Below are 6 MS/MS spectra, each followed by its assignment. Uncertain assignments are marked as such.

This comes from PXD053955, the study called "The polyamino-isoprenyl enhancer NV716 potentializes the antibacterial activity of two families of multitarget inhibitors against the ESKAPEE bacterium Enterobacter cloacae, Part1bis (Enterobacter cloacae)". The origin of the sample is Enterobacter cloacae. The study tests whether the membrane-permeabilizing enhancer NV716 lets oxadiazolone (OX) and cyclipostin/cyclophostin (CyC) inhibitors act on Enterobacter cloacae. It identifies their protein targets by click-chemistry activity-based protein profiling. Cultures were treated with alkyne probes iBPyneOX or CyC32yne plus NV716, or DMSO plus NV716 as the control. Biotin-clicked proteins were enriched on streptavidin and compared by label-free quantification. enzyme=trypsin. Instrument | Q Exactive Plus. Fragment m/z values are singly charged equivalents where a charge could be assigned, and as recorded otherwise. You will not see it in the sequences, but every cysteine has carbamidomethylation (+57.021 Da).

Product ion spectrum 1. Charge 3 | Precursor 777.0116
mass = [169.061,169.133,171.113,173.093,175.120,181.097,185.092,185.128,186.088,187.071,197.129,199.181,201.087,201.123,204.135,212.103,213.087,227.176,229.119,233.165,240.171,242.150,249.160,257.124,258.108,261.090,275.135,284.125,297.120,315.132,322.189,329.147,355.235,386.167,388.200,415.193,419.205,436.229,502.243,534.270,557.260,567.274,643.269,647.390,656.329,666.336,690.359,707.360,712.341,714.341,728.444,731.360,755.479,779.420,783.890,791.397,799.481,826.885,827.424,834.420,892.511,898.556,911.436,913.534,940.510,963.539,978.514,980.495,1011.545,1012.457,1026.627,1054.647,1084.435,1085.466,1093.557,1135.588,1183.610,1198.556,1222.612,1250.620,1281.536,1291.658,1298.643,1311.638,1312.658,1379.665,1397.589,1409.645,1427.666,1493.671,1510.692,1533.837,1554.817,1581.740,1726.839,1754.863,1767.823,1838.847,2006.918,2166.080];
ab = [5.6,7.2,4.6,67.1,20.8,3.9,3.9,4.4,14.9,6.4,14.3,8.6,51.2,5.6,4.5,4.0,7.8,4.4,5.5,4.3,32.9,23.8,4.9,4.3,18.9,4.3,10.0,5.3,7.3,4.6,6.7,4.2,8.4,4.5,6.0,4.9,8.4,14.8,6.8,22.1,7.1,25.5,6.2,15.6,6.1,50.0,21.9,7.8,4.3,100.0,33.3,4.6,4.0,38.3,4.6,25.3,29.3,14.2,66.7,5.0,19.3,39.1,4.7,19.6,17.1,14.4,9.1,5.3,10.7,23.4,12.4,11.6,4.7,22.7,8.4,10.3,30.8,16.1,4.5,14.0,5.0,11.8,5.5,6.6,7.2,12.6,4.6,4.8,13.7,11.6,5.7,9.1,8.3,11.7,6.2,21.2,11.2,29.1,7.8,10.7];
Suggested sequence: unassigned

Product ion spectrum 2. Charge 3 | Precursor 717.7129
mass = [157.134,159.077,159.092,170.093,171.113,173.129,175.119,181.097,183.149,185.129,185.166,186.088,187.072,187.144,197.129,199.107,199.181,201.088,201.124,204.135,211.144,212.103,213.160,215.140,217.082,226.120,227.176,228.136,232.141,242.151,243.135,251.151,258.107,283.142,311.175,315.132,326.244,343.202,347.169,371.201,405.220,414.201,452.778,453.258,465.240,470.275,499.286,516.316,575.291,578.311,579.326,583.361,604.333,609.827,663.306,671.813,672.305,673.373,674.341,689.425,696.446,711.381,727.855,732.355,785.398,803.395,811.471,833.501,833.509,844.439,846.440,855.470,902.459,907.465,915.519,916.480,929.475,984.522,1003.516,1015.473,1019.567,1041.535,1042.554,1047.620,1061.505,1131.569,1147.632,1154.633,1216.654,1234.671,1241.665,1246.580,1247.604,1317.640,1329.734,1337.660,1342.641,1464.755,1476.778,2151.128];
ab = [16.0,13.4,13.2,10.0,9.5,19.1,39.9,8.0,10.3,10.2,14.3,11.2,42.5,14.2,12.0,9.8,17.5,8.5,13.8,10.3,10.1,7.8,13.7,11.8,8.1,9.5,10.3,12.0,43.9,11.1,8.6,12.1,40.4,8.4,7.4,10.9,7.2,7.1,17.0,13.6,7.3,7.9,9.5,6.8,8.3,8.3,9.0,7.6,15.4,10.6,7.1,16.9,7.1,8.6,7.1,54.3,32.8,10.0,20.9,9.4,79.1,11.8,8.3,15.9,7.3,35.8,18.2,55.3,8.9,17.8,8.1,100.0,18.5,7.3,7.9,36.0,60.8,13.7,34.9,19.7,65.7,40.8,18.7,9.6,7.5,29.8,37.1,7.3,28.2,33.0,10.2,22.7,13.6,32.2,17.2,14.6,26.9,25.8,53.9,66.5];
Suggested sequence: RVDVILHADQSLEVIDDGR selected as M+1
Confidence in the match: firm, 99%
Labelled peaks:
- y1, 175.119
- y2, 232.141
- y3, 347.169
- y5, 575.291
- y6, 674.341
- y7, 803.395
- y8, 916.480
- y9, 1003.516
- y10, 1131.569
- y11, 1246.580
- y12, 1317.640
- y13²⁺, 727.855
- b3, 371.201
- b4, 470.275
- b5, 583.361
- b6, 696.446
- b7, 833.501
- b8²⁺, 452.778
- b9, 1019.567
- b10, 1147.632
- b11, 1234.671
- b13, 1476.778
- y7-H2O, 785.398
- b11-H2O, 1216.654
- b12-H2O, 1329.734
- precursor-H2O³⁺, 711.381
- ADQ internal, 315.132
- VIL internal, 326.244

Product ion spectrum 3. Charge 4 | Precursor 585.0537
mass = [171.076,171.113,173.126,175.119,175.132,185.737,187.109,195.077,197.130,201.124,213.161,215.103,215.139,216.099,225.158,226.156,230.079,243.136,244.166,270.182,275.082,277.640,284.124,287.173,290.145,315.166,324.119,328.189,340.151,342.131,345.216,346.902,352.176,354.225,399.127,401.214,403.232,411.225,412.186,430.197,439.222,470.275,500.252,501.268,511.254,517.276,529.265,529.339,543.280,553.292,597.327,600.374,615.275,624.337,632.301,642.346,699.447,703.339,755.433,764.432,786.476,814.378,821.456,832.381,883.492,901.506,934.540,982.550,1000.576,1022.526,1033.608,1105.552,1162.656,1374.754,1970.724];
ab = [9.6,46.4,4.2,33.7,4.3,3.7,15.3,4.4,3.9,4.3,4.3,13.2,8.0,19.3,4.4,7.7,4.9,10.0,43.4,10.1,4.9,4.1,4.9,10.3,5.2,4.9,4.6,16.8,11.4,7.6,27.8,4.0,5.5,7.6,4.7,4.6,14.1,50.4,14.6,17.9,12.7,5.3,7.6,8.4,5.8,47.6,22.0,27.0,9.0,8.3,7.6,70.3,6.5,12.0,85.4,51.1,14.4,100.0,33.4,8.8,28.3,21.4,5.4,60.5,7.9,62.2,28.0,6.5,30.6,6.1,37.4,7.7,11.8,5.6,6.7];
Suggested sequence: VAVTELAHIVEETLEAN(deam)NLDR
Confidence in the match: firm, 98%
Labelled peaks:
- y1, 175.119
- y2, 290.145
- y3, 403.232
- y4, 517.276
- y5, 632.301
- y6, 703.339
- y6²⁺, 352.176
- y7, 832.381
- b2, 171.113
- b3, 270.182
- b8, 821.456
- b9, 934.540
- b10, 1033.608
- b11, 1162.656
- y4-NH3, 500.252
- y5-NH3, 615.275
- y7-H2O, 814.378
- TL-H2O internal, 197.130
- VT internal, 201.124
- IV internal, 213.161
- TL internal, 215.139
- N(deam)N internal, 230.079
- EL internal, 243.136

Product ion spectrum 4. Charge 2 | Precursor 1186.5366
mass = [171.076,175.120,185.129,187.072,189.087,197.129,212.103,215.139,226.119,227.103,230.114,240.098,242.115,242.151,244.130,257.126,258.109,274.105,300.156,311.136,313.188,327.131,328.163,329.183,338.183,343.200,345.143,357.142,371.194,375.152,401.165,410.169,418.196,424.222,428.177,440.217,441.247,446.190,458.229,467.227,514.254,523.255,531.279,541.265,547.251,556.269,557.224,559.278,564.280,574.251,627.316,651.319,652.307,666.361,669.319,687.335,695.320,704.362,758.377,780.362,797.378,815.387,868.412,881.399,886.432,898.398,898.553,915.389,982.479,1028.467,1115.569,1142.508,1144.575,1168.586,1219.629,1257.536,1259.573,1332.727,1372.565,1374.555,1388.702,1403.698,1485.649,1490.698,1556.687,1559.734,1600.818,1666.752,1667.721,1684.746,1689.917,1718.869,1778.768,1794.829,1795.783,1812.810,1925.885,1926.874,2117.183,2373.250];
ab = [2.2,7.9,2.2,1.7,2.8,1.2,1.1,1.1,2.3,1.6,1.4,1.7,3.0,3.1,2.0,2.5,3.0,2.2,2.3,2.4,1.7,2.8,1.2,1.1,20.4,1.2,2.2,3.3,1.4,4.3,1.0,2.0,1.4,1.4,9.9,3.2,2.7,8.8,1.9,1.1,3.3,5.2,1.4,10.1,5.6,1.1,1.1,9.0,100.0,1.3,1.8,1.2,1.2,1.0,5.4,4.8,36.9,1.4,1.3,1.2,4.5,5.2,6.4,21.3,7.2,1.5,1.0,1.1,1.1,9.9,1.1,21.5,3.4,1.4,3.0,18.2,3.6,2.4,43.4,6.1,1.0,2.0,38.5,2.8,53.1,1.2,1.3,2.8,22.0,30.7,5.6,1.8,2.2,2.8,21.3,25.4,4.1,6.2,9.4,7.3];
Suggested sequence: TSADALQQAIDDNFWMPEYR selected as M+1
Confidence in the match: firm, 99%
Labelled peaks:
- y1, 175.120
- y2, 338.183
- y3, 467.227
- y4, 564.280
- y5, 695.320
- y6, 881.399
- y7, 1028.467
- y8, 1142.508
- y9, 1257.536
- y10, 1372.565
- y11, 1485.649
- y12, 1556.687
- y13, 1684.746
- y14, 1812.810
- y15, 1925.885
- b2, 189.087
- b4, 375.152
- b5, 446.190
- b6, 559.278
- b7, 687.335
- b8, 815.387
- b9, 886.432
- y4-NH3, 547.251
- y13-NH3, 1667.721
- y14-NH3, 1795.783
- y14-NH3²⁺, 898.398
- b2-H2O, 171.076
- b3-H2O, 242.115
- b4-H2O, 357.142
- b5-H2O, 428.177
- b6-H2O, 541.265
- b7-H2O, 669.319
- b8-H2O, 797.378
- b9-H2O, 868.412
- b10-NH3, 982.479
- a5, 418.196
- a6, 531.279
- AL internal, 185.129
- AD internal, 187.072
- PE internal, 227.103
- LQ internal, 242.151
- QQ internal, 257.126
- ADA internal, 258.109
- SAD internal, 274.105
- DAL internal, 300.156
- ALQ internal, 313.188
- QQA internal, 328.163
- SADA internal, 345.143
- ADAL internal, 371.194
- ALQQ internal, 441.247
- y15 isotope, 1926.874

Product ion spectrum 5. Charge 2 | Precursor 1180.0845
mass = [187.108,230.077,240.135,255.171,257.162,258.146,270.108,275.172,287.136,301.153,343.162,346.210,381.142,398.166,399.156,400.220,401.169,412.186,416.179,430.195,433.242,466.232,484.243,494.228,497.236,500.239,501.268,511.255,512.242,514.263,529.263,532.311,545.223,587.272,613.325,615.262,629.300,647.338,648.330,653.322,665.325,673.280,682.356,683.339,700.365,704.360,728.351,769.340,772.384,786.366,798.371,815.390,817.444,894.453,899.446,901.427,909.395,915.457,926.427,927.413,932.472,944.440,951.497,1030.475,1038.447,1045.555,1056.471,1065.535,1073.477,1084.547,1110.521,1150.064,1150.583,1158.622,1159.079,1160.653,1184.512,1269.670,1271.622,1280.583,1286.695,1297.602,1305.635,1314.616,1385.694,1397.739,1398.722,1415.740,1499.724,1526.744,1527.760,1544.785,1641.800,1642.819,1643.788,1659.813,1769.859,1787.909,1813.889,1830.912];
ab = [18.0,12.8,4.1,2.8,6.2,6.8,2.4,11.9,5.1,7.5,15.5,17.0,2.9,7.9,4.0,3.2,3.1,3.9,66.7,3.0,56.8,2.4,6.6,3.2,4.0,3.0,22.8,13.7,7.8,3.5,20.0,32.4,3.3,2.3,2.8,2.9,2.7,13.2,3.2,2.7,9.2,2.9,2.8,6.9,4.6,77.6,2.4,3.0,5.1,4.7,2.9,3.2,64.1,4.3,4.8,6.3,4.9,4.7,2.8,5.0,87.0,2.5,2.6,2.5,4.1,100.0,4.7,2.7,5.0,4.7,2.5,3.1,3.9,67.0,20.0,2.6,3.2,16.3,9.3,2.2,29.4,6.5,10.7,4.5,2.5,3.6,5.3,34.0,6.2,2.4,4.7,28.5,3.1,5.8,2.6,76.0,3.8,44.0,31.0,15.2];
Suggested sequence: SVNDIK(carb)DEEQILDLGDVSAQK
Confidence in the match: good, 90%
Labelled peaks:
- y2, 275.172
- y3, 346.210
- y4, 433.242
- y5, 532.311
- y6, 647.338
- y7, 704.360
- y8, 817.444
- y9, 932.472
- y10, 1045.555
- y12, 1286.695
- y13, 1415.740
- y14, 1544.785
- y15, 1659.813
- y16, 1830.912
- b2, 187.108
- b3, 301.153
- b4, 416.179
- b5, 529.263
- b6, 700.365
- b7, 815.390
- b8, 944.440
- b9, 1073.477
- b11, 1314.616
- y2-H2O, 257.162
- y2-NH3, 258.146
- y12-NH3, 1269.670
- y13-H2O, 1397.739
- y13-NH3, 1398.722
- y14-NH3, 1527.760
- y15-H2O, 1641.800
- y16-NH3, 1813.889
- b4-H2O, 398.166
- b4-NH3, 399.156
- b5-H2O, 511.255
- b5-NH3, 512.242
- b6-H2O, 682.356
- b6-NH3, 683.339
- b7-NH3, 798.371
- b8-H2O, 926.427
- b8-NH3, 927.413
- b10-NH3, 1184.512
- b11-NH3, 1297.602
- a5, 501.268
- ND internal, 230.077
- K(carb)D internal, 287.136
- NDI internal, 343.162
- DIK(carb) internal, 400.220
- DLGD internal, 401.169
- EEQI internal, 500.239
- NDIK(carb) internal, 514.263
- K(carb)DEE internal, 545.223

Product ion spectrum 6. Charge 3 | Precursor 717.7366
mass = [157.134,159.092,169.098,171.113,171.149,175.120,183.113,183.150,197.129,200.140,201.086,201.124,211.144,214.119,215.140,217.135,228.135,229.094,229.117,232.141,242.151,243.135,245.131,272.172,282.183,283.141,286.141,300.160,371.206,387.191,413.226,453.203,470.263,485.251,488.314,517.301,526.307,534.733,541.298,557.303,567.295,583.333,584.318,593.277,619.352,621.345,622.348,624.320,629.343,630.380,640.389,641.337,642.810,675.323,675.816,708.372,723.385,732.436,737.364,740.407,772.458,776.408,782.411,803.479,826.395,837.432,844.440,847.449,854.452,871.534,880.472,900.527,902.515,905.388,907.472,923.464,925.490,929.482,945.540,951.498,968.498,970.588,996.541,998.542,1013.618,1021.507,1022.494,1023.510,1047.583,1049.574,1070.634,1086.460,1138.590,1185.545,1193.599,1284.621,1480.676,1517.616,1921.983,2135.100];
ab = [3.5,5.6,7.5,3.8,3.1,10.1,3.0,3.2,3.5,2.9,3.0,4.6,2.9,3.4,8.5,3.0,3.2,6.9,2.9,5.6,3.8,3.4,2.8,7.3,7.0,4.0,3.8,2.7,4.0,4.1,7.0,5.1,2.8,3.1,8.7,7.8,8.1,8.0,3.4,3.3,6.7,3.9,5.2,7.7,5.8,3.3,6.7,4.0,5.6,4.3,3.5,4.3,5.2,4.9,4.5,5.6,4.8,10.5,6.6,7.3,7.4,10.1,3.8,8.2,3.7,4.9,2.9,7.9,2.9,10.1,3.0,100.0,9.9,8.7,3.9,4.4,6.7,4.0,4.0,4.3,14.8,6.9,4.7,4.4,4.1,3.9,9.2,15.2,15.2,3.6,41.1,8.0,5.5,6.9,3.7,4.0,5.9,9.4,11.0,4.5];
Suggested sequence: AAGK(carb)NVGVGGNIGLPALMLLDK
Confidence in the match: tentative, 50%
Alternative assignments: (carb)-AAGKNVGVGGNIGLPALMLLDK, speculative, 35%
Labelled peaks for the first candidate:
- y4, 488.314
- y5, 619.352
- y6, 732.436
- y7, 803.479
- y8, 900.527
- y9, 1013.618
- y10, 1070.634
- b4, 371.206
- b5, 485.251
- b6, 584.318
- b7, 641.337
- b8, 740.407
- b10, 854.452
- b11, 968.498
- b12²⁺, 541.298
- b20²⁺, 945.540
- b6-NH3, 567.295
- b7-NH3, 624.320
- b8-NH3, 723.385
- b10-NH3, 837.432
- GVG internal, 214.119
- GGN internal, 229.094
- LPA internal, 282.183
- PALM internal, 413.226
- PALML internal, 526.307